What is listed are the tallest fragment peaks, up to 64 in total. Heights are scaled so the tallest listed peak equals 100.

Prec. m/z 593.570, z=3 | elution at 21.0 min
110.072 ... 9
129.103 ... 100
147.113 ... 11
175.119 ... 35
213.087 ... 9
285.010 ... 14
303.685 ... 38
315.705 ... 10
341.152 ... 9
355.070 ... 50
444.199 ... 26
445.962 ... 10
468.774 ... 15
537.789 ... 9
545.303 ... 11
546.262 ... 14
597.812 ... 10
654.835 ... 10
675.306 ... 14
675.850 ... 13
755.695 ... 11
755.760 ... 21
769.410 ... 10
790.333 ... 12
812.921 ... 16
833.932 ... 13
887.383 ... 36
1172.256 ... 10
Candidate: ESDESGESAPDEGGEGAR
Certainty: 90%
Cleavages seen: 5 of 17
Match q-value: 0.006
Observed mass: 1777.688 Da
Annotation:
  175.119 y1
  444.199 y9(2+)
  546.262 y6
  675.306 y7
  790.333 y8
  887.383 y9

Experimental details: Sample conditions: material: SDS-PAGE gel band of immunoprecipitate; treatment: immunoprecipitation with monoclonal antibody; extract: antibody pull-down, in-gel digest. Protease: trypsin. Which fragmentation method? HCD.